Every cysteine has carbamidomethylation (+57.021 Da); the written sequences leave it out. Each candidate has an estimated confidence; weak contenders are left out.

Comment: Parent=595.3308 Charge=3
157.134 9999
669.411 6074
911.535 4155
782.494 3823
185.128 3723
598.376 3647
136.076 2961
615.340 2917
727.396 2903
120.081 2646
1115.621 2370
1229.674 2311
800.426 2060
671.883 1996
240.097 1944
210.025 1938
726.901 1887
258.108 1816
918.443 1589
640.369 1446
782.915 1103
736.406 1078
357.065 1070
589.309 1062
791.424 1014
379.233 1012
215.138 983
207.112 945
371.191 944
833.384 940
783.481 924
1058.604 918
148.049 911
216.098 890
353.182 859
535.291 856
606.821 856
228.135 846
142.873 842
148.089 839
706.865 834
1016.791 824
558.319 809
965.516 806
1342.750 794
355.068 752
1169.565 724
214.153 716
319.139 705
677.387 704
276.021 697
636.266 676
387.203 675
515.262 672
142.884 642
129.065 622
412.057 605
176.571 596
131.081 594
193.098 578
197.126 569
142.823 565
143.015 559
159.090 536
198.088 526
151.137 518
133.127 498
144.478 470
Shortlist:
1) ALEQLNGFELAGR[+6.0201]PMK[+4.0251] (secure, 99%)
Elemental formula: C72[13C]6H124[2H]4N22O23S; Calculated monoisotopic mass: 1782.9696 Da; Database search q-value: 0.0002; Source protein: RNA-binding protein 39 (RBM39, Q14498); Protein positions: 307-322; Taxon: Homo sapiens; Measured neutral mass: 1782.971 Da; Residues whose order the peaks leave open: A1-L2, E3-Q4, G12-R13, P14-M15
Fragment annotation:
* 151.137 = y1
* 379.233 = y3
* 598.376 = y5
* 669.411 = y6
* 782.494 = y7
* 911.535 = y8
* 1058.604 = y9
* 1115.621 = y10
* 558.319 = y10^2
* 1229.674 = y11
* 615.340 = y11^2
* 1342.750 = y12
* 671.883 = y12^2
* 800.426 = y14^2
* 185.128 = b2
* 133.127 = y1-18
* 606.821 = y11-17^2
* 726.901 = y13-18^2
* 727.396 = y13-17^2
* 791.424 = y14-18^2
* 1169.565 = b11-17
* 157.134 = a2
* 129.065 = int AG
* 228.135 = int LN
* 240.097 = int EQ-18
* 258.108 = int EQ
* 319.139 = int NGF
* 353.182 = int LEQ-18
* 371.191 = int LEQ
* 120.081 = immonium F

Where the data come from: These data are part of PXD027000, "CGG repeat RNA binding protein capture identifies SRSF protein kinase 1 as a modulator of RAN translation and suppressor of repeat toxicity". Organism(s): Homo sapiens. The sample: strain: HEK293T; material: cells; extract: FLAG pull-down of PP7-tagged RNA. Peptides were generated by digestion with trypsin. Tandem mass spectra were obtained on Orbitrap Fusion by means of HCD fragmentation.